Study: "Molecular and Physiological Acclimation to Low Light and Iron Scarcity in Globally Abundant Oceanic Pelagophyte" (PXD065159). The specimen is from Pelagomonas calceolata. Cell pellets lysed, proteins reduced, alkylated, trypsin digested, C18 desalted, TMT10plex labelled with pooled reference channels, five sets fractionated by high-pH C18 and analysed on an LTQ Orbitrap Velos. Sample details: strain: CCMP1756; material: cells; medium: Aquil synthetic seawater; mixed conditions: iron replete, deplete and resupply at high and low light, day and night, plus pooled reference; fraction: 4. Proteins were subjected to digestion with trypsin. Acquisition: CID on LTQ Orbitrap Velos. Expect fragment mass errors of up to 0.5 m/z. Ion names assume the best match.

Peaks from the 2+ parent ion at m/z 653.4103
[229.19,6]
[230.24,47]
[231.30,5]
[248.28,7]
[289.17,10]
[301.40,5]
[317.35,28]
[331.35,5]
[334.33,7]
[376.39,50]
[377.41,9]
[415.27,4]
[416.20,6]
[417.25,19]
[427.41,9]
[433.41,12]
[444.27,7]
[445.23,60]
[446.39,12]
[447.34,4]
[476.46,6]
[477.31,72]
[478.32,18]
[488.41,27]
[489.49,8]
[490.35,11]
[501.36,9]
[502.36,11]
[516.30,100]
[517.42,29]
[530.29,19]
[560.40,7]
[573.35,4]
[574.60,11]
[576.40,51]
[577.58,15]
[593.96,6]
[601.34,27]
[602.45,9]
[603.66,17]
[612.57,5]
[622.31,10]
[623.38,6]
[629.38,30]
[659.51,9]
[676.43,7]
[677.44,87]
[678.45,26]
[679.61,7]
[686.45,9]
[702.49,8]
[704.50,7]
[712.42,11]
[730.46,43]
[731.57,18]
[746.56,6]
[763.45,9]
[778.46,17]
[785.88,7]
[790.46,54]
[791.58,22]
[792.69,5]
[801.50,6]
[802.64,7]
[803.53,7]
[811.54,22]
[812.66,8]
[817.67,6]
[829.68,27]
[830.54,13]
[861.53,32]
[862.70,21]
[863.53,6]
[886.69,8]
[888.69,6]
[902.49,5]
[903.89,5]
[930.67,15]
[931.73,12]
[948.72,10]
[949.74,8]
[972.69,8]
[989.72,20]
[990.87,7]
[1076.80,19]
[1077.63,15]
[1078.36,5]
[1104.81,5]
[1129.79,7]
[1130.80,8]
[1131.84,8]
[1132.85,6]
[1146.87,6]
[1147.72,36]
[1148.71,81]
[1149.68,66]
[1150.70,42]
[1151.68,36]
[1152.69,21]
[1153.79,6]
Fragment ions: 376.39 -> y1 +K(+229.16), 477.31 -> y2 +T, 576.40 -> y3 +V, 677.44 -> y4 +T, 790.46 -> y5 +L, 861.53 -> y6 +A, 989.72 -> y7 +Q, 317.35 -> b1 +(+229.16)-S, 445.23 -> b2 +Q, 516.30 -> b3 +A, 629.38 -> b4 +L, 730.46 -> b5 +T, 930.67 -> b7 +VT, 972.69 -> y7-NH3, 712.42 -> b5-H2O, 811.54 -> b6-H2O, 289.17 -> a1, 417.25 -> a2, 488.41 -> a3, 601.34 -> a4, 801.50 -> a6, 377.41 -> y1 iso1, 446.39 -> b2 iso1, 478.32 -> y2 iso1, 517.42 -> b3 iso1, 577.58 -> y3 iso1, 678.45 -> y4 iso1, 731.57 -> b5 iso1, 791.58 -> y5 iso1, 812.66 -> b6-H2O iso1, 862.70 -> y6 iso1, 990.87 -> y7 iso1
Rank 1: (+229.16)-SQALTVTK(+229.16)
Match confidence: confident
PTMs: a TMT 6/10/11-plex tag on the N-terminus and a TMT 6/10/11-plex tag on K8
Molecular formula: C52[13C]8H106N12[15N]2O17
Share of listed intensity explained: 53%
Backbone bonds with an ion: 7 of 7
Measured neutral mass: 1304.806 Da